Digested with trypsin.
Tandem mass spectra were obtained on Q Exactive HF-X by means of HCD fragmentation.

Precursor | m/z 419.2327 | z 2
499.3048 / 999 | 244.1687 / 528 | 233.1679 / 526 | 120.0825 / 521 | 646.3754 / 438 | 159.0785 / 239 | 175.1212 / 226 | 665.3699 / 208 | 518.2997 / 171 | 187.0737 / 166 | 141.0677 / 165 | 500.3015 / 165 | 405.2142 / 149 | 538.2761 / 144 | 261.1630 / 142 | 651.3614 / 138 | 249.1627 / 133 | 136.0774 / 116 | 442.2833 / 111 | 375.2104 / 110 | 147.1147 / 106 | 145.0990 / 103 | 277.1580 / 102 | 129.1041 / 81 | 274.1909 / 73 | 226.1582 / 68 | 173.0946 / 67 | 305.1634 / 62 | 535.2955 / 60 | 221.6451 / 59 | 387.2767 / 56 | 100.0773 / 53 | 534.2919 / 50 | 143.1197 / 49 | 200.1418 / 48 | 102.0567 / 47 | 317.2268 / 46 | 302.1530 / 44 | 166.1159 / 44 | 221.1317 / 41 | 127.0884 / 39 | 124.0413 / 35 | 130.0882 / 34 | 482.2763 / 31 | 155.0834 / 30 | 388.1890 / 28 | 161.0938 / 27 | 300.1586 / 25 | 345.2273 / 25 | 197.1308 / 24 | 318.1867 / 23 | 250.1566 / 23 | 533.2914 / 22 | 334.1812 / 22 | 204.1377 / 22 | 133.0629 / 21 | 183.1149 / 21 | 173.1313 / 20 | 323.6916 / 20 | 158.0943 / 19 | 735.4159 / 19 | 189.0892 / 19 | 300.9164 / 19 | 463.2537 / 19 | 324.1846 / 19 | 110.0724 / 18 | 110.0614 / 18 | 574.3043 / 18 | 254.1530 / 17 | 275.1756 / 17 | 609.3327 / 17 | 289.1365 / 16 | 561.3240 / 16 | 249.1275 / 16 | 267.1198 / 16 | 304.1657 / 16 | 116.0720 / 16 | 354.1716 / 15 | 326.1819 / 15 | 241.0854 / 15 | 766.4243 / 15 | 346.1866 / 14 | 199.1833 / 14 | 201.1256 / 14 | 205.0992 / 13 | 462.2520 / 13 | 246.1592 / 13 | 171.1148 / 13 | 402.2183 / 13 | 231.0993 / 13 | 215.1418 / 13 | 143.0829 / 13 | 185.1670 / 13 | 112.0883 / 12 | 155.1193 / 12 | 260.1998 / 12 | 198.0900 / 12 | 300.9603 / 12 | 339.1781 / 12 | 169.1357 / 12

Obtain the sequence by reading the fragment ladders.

With m/z 419.2327 and charge 2+, the precursor has a neutral mass of 836.451 Da.

Here is the y series, read from the C-terminus and starting from water plus a proton (19.018):
y1 175.1212: +156.1034 = R
y2 304.1657: +129.0445 = E
y3 405.2142: +101.0485 = T
y4 518.2997: +113.0855 = L/I
y5 665.3699: +147.0702 = F
y6 766.4243: +101.0544 = T
Intact peptide (MH+) less the final y ion: 71.03 = A

Match = ATFLTER, mass (calc.) = 836.439 Da. These steps cannot tell L from I.

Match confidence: confident
Assigned peaks: immonium F (120.0825), y1 (175.1212), y5 (665.3699), y4 (518.2997), y3 (405.2142), a2 (145.0990), b2 (173.0946), immonium E (102.0567), b3-H2O (302.1530), b2-H2O (155.0834), y3-NH3 (388.1890), y1-NH3 (158.0943), y5-H2O 2+ (324.1846), y2 (304.1657), y6 (766.4243), immonium R-NH3 (112.0883)
Looks chimeric with: GEIYMPK [z=2] - y1 (147.1147), b2 (187.0737), y2 (244.1687), b3 (300.1586), y3 (375.2104), y4 (538.2761), y5 (651.3614)